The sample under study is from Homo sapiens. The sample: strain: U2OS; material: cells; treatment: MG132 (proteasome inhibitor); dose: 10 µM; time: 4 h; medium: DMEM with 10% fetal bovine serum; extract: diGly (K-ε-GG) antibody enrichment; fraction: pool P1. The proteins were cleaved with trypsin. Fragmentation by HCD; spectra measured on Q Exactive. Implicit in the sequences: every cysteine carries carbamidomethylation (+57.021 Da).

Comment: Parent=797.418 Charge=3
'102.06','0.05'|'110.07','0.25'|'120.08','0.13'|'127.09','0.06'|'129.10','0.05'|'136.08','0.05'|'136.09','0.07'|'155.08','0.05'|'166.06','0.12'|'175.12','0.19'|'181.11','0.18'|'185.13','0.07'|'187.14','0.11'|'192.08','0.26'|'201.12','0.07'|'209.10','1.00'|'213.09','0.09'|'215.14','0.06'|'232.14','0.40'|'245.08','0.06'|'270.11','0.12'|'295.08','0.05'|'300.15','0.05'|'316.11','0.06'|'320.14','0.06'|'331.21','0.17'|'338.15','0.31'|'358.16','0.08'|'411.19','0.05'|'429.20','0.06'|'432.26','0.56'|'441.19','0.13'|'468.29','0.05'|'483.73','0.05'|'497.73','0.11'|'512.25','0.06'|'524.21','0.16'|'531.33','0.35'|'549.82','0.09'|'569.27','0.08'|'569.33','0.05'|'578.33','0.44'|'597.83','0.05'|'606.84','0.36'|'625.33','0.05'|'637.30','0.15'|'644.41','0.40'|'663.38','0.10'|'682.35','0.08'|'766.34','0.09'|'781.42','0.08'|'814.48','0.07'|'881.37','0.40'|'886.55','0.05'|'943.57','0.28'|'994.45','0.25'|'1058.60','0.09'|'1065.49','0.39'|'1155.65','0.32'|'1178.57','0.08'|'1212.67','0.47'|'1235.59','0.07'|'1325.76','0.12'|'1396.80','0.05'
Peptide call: AHEGEIEDLALGPDGK[+114.0429]LVTVGR
How sure: confident, 99%
Cleavages seen: 19 of 21; Source protein: Guanine nucleotide-exchange factor SEC12 (PREB, Q9HCU5); Protein positions: 194-215; Species: Homo sapiens; Observed mass: 2389.232 Da
Peak labels:
- E immonium, 102.06
- H immonium, 110.07
- internal GP-CO, 127.09
- internal GP, 155.08
- y1, 175.12
- a2, 181.11
- internal LA, 185.13
- internal VT, 201.12
- b2, 209.10
- internal PD, 213.09
- y2, 232.14
- internal ED, 245.08
- internal GPD, 270.11
- internal GEI, 300.15
- internal EGE, 316.11
- b3-H2O, 320.14
- y3, 331.21
- b3, 338.15
- internal IED, 358.16
- internal EGEI, 429.20
- y4, 432.26
- b8(2+), 441.19
- b9(2+), 497.73
- internal PDGK[+114.0429], 512.25
- b5, 524.21
- y5, 531.33
- y10-H2O(2+), 569.33
- y10(2+), 578.33
- y11-H2O(2+), 597.83
- y11(2+), 606.84
- internal PDGK[+114.0429]L, 625.33
- b6, 637.30
- y6, 644.41
- y12(2+), 663.38
- b7, 766.34
- b8, 881.37
- y7, 886.55
- y8, 943.57
- b9, 994.45
- y9, 1058.60
- b10, 1065.49
- y10, 1155.65
- b11, 1178.57
- y11, 1212.67
- b12, 1235.59
- y12, 1325.76
- y13, 1396.80